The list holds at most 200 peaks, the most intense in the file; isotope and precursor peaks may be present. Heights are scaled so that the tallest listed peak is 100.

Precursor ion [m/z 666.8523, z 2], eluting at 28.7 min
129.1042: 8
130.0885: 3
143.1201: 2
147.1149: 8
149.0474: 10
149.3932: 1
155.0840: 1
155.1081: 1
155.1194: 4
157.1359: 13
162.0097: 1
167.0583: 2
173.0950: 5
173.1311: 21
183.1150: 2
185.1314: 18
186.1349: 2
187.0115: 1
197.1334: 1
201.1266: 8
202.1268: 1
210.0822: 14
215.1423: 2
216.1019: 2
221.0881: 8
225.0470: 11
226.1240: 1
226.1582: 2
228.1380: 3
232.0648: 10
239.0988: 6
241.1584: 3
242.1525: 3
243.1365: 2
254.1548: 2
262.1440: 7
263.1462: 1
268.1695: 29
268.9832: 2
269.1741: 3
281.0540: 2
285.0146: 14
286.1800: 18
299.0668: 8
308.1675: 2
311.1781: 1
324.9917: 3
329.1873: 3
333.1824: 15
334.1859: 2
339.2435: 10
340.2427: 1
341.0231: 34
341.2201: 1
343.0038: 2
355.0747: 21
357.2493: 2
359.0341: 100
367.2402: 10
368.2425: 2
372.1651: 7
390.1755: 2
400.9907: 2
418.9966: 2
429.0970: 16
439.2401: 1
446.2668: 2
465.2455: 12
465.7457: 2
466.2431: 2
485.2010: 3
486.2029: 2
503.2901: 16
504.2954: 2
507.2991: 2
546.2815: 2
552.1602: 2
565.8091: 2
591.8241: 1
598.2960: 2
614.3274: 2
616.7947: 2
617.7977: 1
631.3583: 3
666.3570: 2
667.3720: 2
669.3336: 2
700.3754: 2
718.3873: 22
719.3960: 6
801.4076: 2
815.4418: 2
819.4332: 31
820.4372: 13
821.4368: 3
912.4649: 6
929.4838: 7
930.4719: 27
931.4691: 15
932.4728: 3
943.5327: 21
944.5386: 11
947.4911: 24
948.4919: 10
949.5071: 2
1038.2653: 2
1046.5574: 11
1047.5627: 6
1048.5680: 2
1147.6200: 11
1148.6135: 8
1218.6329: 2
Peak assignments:
147.1149	y(1)
262.1440	y(2)
333.1824	y(3)
446.2668	y(4)
503.2901	y(5)
718.3873	y(7)
819.4332	y(8)
947.4911	y(9)
1046.5574	y(10)
1147.6200	y(11)
185.1314	b(2)
286.1800	b(3)
129.1042	y(1)-H2O
130.0885	y(1)-NH3
614.3274	y(6)-NH3
700.3754	y(7)-H2O
929.4838	y(9)-H2O
930.4719	y(9)-NH3
465.2455	y(9)-H2O 2+
268.1695	b(3)-H2O
367.2402	b(4)-H2O
157.1359	a(2)
242.1525	int GLA
311.1781	int TVQ-H2O
329.1873	int TVQ
186.1349	b(2) isotope
263.1462	y(2) isotope
269.1741	b(3)-H2O isotope
334.1859	y(3) isotope
368.2425	b(4)-H2O isotope
465.7457	y(9)-H2O 2+ isotope
466.2431	y(9)-H2O 2+ 2nd isotope
504.2954	y(5) isotope
719.3960	y(7) isotope
820.4372	y(8) isotope
821.4368	y(8) 2nd isotope
931.4691	y(9)-NH3 isotope
932.4728	y(9)-NH3 2nd isotope
948.4919	y(9) isotope
1047.5627	y(10) isotope
1048.5680	y(10) 2nd isotope
1148.6135	y(11) isotope
Peptide candidates:
* IATVQTSQGLADK at M+1 (90%)
Theoretical neutral mass: 1330.7092 Da
Bonds covered: 10 of 12
Protein: Multifunctional protein CAD (CAD, P27708)
Neutral mass: 1331.690 Da (M+1 peak)

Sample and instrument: Material from Homo sapiens was analysed. Method used for fragmentation: HCD.